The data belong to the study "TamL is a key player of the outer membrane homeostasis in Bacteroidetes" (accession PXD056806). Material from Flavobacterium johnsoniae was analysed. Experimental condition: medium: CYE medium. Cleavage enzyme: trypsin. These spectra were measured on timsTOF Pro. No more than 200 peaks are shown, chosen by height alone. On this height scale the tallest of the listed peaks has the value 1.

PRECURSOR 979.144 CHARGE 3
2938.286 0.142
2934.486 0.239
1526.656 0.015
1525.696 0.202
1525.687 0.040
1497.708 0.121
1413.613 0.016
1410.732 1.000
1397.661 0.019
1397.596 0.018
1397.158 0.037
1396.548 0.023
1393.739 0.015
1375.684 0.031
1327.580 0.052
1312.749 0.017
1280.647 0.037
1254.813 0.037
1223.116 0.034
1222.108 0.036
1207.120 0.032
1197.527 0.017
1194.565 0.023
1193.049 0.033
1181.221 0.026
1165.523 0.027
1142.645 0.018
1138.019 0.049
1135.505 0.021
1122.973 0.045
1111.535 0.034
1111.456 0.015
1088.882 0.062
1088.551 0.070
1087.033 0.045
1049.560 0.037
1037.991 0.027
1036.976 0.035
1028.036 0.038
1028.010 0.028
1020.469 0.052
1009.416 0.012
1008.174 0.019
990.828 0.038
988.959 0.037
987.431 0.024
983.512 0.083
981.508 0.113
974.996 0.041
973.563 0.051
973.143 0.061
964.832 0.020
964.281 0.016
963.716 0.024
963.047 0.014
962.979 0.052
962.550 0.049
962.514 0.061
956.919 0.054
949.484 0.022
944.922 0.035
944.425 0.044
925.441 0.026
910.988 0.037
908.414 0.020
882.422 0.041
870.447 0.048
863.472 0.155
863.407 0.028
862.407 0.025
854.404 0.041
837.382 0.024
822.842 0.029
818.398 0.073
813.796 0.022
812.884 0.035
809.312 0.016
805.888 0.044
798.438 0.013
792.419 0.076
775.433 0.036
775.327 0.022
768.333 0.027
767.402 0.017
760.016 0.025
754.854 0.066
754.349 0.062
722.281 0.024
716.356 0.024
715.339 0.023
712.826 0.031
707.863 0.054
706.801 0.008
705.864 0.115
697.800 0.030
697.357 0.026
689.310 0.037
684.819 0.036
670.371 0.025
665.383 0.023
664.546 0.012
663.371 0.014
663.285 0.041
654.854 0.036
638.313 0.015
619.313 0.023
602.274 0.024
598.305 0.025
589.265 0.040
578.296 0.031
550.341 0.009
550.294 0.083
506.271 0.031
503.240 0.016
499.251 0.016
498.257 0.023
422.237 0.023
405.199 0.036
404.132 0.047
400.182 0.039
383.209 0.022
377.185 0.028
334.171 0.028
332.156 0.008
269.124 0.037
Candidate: SKTTWFMEDAQSLPTYSVAEIQAGFK, strong
Formula: C133H199N31O42S | Intensity explained: 39% | Source protein: Cytochrome oxidase subunit III (BKM63_09295, A0A1J7CQC2) | Position in protein: 184-209 | Protein's organism: Flavobacterium johnsoniae | Observed mass: 2934.410 Da | Residues whose order the peaks leave open: S1-M7, D9-A10, P14-T15, A23-K26
Peak annotations: y4 at 422.237; y5 at 550.294; y6 at 663.371; y7 at 792.419; y8 at 863.472; y9 at 962.514; y10 at 1049.560; y13 at 1410.732; y13²⁺ at 705.864; y18²⁺ at 962.979; b7 at 882.422; b10 at 1197.527; b11²⁺ at 663.285; b12²⁺ at 706.801; b13 at 1525.696; b15²⁺ at 862.407; b17²⁺ at 987.431; b18²⁺ at 1036.976; y3-NH3 at 334.171; y11-NH3²⁺ at 598.305; y13-NH3²⁺ at 697.357; b12-H2O²⁺ at 697.800; b13-H2O²⁺ at 754.349; p-H2O³⁺ at 973.143; b13-H2O²⁺+i at 754.854